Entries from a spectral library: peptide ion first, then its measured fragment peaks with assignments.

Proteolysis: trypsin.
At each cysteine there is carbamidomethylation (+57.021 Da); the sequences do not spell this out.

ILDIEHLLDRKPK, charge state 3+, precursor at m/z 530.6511
110.072 173 imm(H)
120.081 479
129.102 639 y1-H2O
130.066 56
130.087 95 y1-NH3
136.076 390
143.118 54
147.113 164 y1
157.134 82
159.091 61
169.133 56
171.113 61
173.129 83
175.089 63
175.119 190
183.112 39
183.149 80
185.129 48
185.165 122
187.108 44
187.144 65
197.128 72
199.181 588 a2
200.139 41
201.123 162 internal-LD-CO
203.085 42
211.144 57
213.160 49
215.139 68
218.150 22
219.149 51
226.155 42 y2-H2O
227.175 204 b2
228.134 23
229.118 109 internal-LD
233.165 116
235.144 22
242.150 47
244.165 178 y2
249.162 40
261.159 23
267.114 67
274.187 74
300.157 23
303.213 61
318.110 45
342.202 60 b3
392.760 24
452.252 41
460.292 98
492.954 24 y12(3+)
493.293 46
494.806 21 y8-H2O(2+)
495.227 32
495.301 21 y8-NH3(2+)
498.267 79
503.812 142 y8(2+)
521.786 65
528.362 118 y4
560.811 43
561.305 44
568.333 102 y9(2+)
573.371 210
599.350 49
608.306 60
617.350 22
618.339 62
624.875 226 y10(2+)
630.362 69
643.388 42 y5
653.324 23
658.322 49
673.381 157 y11-H2O(2+)
675.359 21
682.389 999 y11(2+)
689.399 22
717.379 47
721.392 46 b6
729.933 115 y12-H2O(2+)
730.921 21
737.407 47
738.932 618 y12(2+)
740.425 44
756.481 84
760.382 24
765.425 71
783.511 114
784.517 133
786.436 43
798.377 49
812.463 46
836.414 41
858.468 88
869.567 77
898.544 22
899.551 25
929.506 42
1006.616 47 y8
1120.618 55
1233.689 24
ID confidence: very high, 99%

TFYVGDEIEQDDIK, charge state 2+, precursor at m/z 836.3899
120.081 154 imm(F)
126.055 20
129.102 233 y1-H2O
130.065 43
130.086 68 y1-NH3
133.043 21
136.076 417 imm(Y)
138.055 17
147.113 140 y1
155.081 16
157.060 18
157.097 19 internal-VG
157.134 18
159.077 24
159.092 53
169.097 44
169.133 22
171.113 18
173.128 41
175.119 117
183.113 18
183.149 34
185.165 43
186.124 19
187.144 38
190.053 19
197.128 19
200.139 20
201.123 64
204.088 32
211.143 38
215.140 31
216.099 34
221.128 475 a2
226.119 18
228.134 18
230.114 18
233.165 42
235.144 231 internal-YV-CO
240.134 56
242.150 35
243.108 21
244.166 52
249.123 525 b2
249.155 19
256.165 73
260.199 63 y2
261.159 37
263.138 75 internal-YV
283.143 37 internal-FY-CO
288.133 20
302.099 22 internal-GDE
302.344 32
311.137 22 internal-FY
316.130 41
326.143 22
344.156 21
367.164 44
375.226 42 y3
412.185 293 b3
439.231 19
490.251 54 y4
569.327 57
601.270 17
602.295 18
603.275 16
618.308 70 y5
648.335 36
677.356 19
685.879 71
712.334 19 y12(2+)
729.348 39 y6-H2O
730.336 45
747.349 116 y6
790.390 38
804.939 999
827.924 47
829.421 19
860.435 78 y7
867.481 21
902.342 16
948.464 17
954.524 63
973.489 43
989.485 91 y8
1001.410 16
1025.567 18
1026.547 39
1038.495 20
1053.609 31
1070.494 21
1104.502 93 y9
1126.549 33
1161.526 578 y10
1164.482 21
1216.658 64
1223.652 21
1260.593 225 y11
1353.734 17
1423.655 135 y12
ID confidence: very high, 99%

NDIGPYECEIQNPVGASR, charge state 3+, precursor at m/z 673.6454
143.118 208 internal-IG-CO
147.113 166
155.082 72 internal-GP
159.091 286
169.133 128 internal-PV-CO
171.113 164 internal-IG
173.129 119
175.119 231 y1
183.149 74
185.165 111
186.124 58
187.144 84
197.128 84 internal-PV
198.087 59 internal-GAS-H2O
199.180 70
201.087 74
201.123 139 internal-DI-CO
202.082 137 a2
207.113 96
211.145 56
213.160 67
215.140 93
216.098 55 internal-GAS
227.175 55
228.135 56 internal-VGA
229.119 57 internal-DI
230.077 365 b2
233.129 54
235.145 51
240.134 51
242.150 101 internal-IQ
243.108 78 internal-QN
244.093 53
245.128 51 y2-NH3
249.160 80
260.197 54
262.151 94 y2
274.188 67
278.114 62
290.081 94 internal-EC
293.669 140 y6(2+)
307.145 120
315.167 59 a3
318.146 53 internal-GPY
333.188 53 y3
333.665 83
343.161 227 b3
371.193 53 internal-EIQ
390.165 55 internal-PYE
390.211 404 y4
400.182 57 b4
447.190 71 internal-GPYE
489.280 152 y5
516.265 63
586.331 999 y6
621.273 58
641.327 57
664.324 56
683.349 60 y7-NH3
693.326 66
700.374 552 y7
708.289 162
709.307 72
711.345 57
736.262 67
747.388 76
748.389 77
764.367 62
773.376 53
778.378 55
789.357 69
810.398 68
811.403 161 y8-NH3
817.466 54
820.413 53
821.377 103
828.436 377 y8
829.923 53
839.404 93
841.398 67
849.349 82
860.457 69
861.478 120
862.458 54
877.421 61
887.508 104
888.509 119
889.473 53
924.970 57
934.473 57
941.525 139 y9
942.513 74
953.465 54
974.540 64
1031.508 59
1070.553 60 y10
1078.408 97 b9
1118.551 55
1181.564 53
1230.580 57 y11
ID confidence: very high, 99%